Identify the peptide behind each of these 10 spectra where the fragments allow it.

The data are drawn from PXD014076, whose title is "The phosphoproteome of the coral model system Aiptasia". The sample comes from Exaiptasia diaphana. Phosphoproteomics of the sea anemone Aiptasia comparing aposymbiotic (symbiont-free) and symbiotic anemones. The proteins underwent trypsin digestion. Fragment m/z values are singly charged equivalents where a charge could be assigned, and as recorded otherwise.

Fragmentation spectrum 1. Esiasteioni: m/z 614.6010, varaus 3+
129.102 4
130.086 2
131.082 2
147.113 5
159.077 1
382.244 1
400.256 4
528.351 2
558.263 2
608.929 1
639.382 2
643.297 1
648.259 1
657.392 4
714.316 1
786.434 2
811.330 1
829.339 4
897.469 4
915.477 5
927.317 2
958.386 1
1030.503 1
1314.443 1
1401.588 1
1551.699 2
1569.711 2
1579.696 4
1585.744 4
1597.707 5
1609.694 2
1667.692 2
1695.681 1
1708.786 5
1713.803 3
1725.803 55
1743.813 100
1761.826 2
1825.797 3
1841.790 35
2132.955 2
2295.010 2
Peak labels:
147.11: y1 +K
400.26: y4 +GPV
528.35: y5 +K
657.39: y6 +E
786.43: y7 +E
915.48: y8 +E
1030.50: y9 +D
159.08: b2 +SA
558.26: b5 +ERN
927.32: b8 +S(+79.97)SD
1314.44: b11 +EEE
1695.68: b15
129.10: y1-H2O
130.09: y1-NH3
382.24: y4-H2O
639.38: y6-H2O
897.47: y8-H2O
1585.74: y14-H3PO4
714.32: b7-H3PO4
829.34: b8-H3PO4
958.39: b9-H3PO4
1401.59: b13-H3PO4
1597.71: b15-H3PO4
131.08: a2
1667.69: a15
608.93: precursor-NH3^3
1841.79: precursor
ID: SAERNS(+79.97)SDEEEKGPVK (more likely than not, 65%); or SAERNSS(+79.97)DEEEKGPVK (less likely, 30%)

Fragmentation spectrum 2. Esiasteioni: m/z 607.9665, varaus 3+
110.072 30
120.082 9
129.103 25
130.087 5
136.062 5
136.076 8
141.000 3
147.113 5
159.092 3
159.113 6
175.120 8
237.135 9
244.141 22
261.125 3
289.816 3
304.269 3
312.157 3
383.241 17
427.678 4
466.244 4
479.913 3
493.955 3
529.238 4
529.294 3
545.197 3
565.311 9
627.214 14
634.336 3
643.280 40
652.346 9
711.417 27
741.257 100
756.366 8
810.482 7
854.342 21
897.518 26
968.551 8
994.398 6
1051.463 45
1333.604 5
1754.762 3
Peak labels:
147.11: y1 +K
383.24: y3 +HV
711.42: y6 +TNI
810.48: y7 +V
897.52: y8 +S
968.55: y9 +A
244.14: b2 +RS
627.21: b5 +S(+79.97)SE
741.26: b6 +N
854.34: b7 +I
427.68: b7^2
129.10: y1-H2O
130.09: y1-NH3
529.24: b5-H3PO4
643.28: b6-H3PO4
756.37: b7-H3PO4
994.40: b9-H2O
237.14: HV internal
466.24: TNIH internal
110.07: immonium H
ID: RSS(+79.97)SENIASVTNIHVK (about even, 55%); or RSSS(+79.97)ENIASVTNIHVK (less likely, 30%); or RS(+79.97)SSENIASVTNIHVK (less likely, 10%)

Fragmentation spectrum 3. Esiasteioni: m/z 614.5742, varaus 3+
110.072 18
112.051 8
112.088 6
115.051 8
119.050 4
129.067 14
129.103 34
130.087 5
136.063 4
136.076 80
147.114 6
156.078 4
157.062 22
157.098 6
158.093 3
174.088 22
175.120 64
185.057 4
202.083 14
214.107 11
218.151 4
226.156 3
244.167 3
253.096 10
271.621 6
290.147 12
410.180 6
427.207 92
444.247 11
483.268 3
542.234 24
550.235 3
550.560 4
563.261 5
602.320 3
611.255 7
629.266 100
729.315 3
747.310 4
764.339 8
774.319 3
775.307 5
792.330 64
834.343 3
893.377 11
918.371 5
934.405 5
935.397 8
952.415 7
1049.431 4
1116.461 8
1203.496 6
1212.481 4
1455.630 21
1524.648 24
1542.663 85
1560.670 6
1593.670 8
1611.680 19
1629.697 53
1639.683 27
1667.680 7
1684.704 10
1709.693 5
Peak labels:
175.12: y1 +R
290.15: y2 +D
427.21: y3 +H
214.11: y3^2
542.23: y4 +D
271.62: y4^2
629.27: y5 +S
792.33: y6 +Y
893.38: y7 +T
202.08: b2 +NS
158.09: y1-NH3
410.18: y3-NH3
611.26: y5-H2O
774.32: y6-H2O
775.31: y6-NH3
1049.43: y9-H3PO4
1455.63: y12-H3PO4
1542.66: y13-H3PO4
1629.70: y14-H3PO4
185.06: b2-NH3
764.34: b7-H3PO4
952.42: b9-H3PO4
174.09: a2
253.10: DH internal
110.07: immonium H
112.09: immonium R-NH3
136.08: immonium Y
ID: NSSSRYS(+79.97)STYSDHDR (about even, 55%); or NSSSRYSS(+79.97)TYSDHDR (less likely, 30%); or NSSS(+79.97)RYSSTYSDHDR (less likely, 10%)

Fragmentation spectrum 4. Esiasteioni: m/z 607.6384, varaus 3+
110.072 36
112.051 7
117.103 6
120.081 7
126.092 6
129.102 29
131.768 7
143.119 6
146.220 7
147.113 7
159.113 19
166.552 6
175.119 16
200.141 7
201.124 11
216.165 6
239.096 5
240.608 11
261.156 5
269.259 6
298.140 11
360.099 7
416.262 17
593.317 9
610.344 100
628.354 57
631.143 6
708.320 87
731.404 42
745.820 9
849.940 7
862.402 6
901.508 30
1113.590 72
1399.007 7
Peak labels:
175.12: y1 +R
416.26: y3 +IQ
731.40: y6 +SLD
901.51: y8 +GI
1113.59: y10 +PD
240.61: b3^2 +RRS(+79.97)
708.32: b5 +LD
610.34: b5-H3PO4
201.12: IS internal
ID: RRS(+79.97)LDPDGISLDIQR (highly likely, 90%)

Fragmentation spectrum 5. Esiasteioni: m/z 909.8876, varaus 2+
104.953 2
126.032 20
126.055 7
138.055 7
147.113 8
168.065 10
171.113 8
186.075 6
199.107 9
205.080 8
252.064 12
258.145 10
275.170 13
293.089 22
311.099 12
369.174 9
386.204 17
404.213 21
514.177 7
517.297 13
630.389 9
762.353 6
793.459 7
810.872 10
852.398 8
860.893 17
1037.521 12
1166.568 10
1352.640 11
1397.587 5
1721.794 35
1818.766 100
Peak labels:
147.11: y1 +K
275.17: y2 +Q
404.21: y3 +E
517.30: y4 +I
630.39: y5 +L
793.46: y6 +Y
1037.52: y8 +DE
1166.57: y9 +E
1352.64: y11 +GE
199.11: b2 +TP
258.15: y2-NH3
386.20: y3-H2O
369.17: b4-H3PO4
1397.59: b12-H2O
171.11: a2
860.89: precursor-H3PO4^2
1818.77: precursor
ID: TPS(+79.97)TGEEDEYLIEQK (about even, 60%); or TPST(+79.97)GEEDEYLIEQK (less likely, 25%); or T(+79.97)PSTGEEDEYLIEQK (less likely, 15%)

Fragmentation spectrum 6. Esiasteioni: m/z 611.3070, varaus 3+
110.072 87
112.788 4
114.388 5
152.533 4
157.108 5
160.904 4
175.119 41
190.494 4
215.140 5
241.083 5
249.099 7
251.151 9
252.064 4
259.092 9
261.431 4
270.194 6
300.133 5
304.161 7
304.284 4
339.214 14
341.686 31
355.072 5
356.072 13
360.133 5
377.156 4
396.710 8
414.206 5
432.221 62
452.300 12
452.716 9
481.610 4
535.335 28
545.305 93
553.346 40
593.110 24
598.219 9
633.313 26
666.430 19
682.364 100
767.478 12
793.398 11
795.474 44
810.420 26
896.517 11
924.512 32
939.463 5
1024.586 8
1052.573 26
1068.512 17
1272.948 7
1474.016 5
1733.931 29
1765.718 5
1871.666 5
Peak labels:
175.12: y1 +R
304.16: y2 +E
432.22: y3 +Q
545.31: y4 +I
682.36: y5 +H
341.69: y5^2
810.42: y6 +Q
939.46: y7 +E
1068.51: y8 +E
270.19: b2 +RL
157.11: y1-H2O
414.21: y3-H2O
793.40: y6-NH3
396.71: y6-H2O^2
339.21: b3-H3PO4
452.30: b4-H3PO4
553.35: b5-H3PO4
633.31: b5-H2O
666.43: b6-H3PO4
795.47: b7-H3PO4
924.51: b8-H3PO4
1052.57: b9-H3PO4
215.14: LT internal
241.08: EE-H2O internal
251.15: HI internal
259.09: EE internal
110.07: immonium H
ID: RLS(+79.97)LTLEEQHIQER (almost certain, 98%)

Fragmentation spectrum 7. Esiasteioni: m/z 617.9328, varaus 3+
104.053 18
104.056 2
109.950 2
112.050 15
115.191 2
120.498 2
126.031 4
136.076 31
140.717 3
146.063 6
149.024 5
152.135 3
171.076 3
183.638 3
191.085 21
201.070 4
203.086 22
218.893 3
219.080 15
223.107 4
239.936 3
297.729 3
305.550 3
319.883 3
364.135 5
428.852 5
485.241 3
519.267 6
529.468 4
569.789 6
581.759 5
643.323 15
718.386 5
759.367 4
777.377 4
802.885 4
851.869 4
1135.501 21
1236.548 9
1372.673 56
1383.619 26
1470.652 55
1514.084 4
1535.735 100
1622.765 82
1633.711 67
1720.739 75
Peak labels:
1135.50: y9
1236.55: y10 +T
1383.62: y11 +F
1470.65: y12 +S
1633.71: y13 +Y
1720.74: y14 +S
219.08: b2 +MS
519.27: y9-H3PO4^2
569.79: y10-H3PO4^2
643.32: y11-H3PO4^2
1372.67: y12-H3PO4
1535.74: y13-H3PO4
1622.77: y14-H3PO4
851.87: y14-H2O^2
201.07: b2-H2O
364.14: b3-H2O
191.09: a2
104.05: immonium M
136.08: immonium Y
ID: MSYSFTPRPNSQNS(+79.97)R (about even, 55%); or MSYSFTPRPNS(+79.97)QNSR (less likely, 35%)

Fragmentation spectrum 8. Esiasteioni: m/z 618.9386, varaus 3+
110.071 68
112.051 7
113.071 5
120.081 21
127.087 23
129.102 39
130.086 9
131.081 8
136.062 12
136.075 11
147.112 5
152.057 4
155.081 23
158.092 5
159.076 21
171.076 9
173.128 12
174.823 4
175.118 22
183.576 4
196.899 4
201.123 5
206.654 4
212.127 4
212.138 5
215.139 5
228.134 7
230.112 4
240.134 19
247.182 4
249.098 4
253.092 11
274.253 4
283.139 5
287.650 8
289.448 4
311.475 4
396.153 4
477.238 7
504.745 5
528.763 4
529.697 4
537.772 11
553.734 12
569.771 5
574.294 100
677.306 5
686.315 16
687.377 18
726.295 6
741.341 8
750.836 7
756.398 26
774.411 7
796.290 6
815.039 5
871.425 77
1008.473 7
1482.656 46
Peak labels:
175.12: y1 +R
477.24: y4 +NTS
574.29: y5 +P
287.65: y5^2
687.38: y6 +L
553.73: y9^2 +HDS(+79.97)
159.08: b2 +GT
158.09: y1-NH3
756.40: y7-H3PO4
871.43: y8-H3PO4
504.75: y9-H3PO4^2
686.32: y12-H3PO4^2
726.30: y12-H2O^2
240.13: b3-H2O
131.08: a2
173.13: TV-CO internal
201.12: TV internal
228.13: VQ internal
253.09: HD internal
110.07: immonium H
120.08: immonium F
ID: GTVQESFHDS(+79.97)LPNTSR (almost certain, 99%)

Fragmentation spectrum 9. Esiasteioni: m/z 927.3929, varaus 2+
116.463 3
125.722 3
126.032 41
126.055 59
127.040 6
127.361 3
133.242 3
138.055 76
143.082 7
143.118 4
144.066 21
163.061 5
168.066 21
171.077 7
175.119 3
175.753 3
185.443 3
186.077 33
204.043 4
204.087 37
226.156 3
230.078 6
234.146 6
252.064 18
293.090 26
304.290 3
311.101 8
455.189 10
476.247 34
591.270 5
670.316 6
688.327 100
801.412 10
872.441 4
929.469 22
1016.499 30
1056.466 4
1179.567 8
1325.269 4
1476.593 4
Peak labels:
234.15: y2 +SK
476.25: y5 +GGQ
591.27: y6 +D
688.33: y7 +P
801.41: y8 +L
872.44: y9 +A
929.47: y10 +G
1016.50: y11 +S
1179.57: y12 +Y
670.32: y7-H2O
230.08: DGG internal
455.19: PDGGQ internal
ID: SDNDNEYSGALPDGGQSK (almost certain, 99%)

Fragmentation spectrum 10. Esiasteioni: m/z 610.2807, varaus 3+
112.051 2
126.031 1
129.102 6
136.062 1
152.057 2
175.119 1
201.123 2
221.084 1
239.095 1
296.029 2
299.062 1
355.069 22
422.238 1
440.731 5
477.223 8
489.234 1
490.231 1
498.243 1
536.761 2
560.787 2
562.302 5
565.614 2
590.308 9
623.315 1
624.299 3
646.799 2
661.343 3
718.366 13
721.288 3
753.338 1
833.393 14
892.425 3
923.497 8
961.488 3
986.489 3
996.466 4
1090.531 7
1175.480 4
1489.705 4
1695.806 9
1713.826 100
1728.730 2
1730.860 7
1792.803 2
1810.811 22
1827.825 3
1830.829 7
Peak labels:
175.12: y1 +R
477.22: y4 +GNM
590.31: y5 +L
661.34: y6 +A
718.37: y7 +G
833.39: y8 +D
961.49: y9 +K
1090.53: y10 +E
646.80: y12^2 +SD
536.76: y10-H2O^2
1489.71: y14-H3PO4
721.29: b6-H2O
753.34: b14-H2O^2
ID: QLS(+79.97)KSDEKDGALGNMR (highly likely, 90%); or QLSKS(+79.97)DEKDGALGNMR (less likely, 5%)